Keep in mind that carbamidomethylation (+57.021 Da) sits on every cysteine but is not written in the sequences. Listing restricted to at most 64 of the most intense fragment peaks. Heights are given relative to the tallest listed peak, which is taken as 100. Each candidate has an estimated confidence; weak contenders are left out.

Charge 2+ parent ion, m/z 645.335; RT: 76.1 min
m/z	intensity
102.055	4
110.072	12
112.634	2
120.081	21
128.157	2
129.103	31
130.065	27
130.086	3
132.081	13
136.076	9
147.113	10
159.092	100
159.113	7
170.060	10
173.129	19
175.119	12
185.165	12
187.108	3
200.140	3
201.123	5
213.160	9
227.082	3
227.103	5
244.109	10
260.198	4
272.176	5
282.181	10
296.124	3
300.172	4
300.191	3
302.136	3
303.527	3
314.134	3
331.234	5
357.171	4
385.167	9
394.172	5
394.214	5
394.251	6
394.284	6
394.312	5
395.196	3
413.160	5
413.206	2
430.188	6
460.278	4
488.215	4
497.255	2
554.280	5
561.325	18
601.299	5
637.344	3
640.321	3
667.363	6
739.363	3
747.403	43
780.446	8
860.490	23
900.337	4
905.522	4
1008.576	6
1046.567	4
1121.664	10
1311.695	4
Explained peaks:
102.055  Imm-E
129.103  y1-18
130.086  y1-17
147.113  y1
159.092  Imm-W
244.109  b2
260.198  y2
302.136  internal TEA
331.234  y3
430.188  b3
460.278  y4
488.215  internal WTEA
561.325  y5
747.403  y6
860.490  y7
1046.567  y8
First choice: WGWIWTEALK
Estimated confidence: very strong, 99%
Not ruled out: n/a
PTMs: none; Chemical formula: C65H88N14O14; Bonds covered: 8 of 9; Source protein: protein disulfide-isomerase (A0A3Q0KSZ2); Species: Schistosoma mansoni

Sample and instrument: The biological source of the sample is Schistosoma mansoni. Recorded for this sample: material: esophageal fragment; time: adult, 45 days after mouse infection. Protease: trypsin.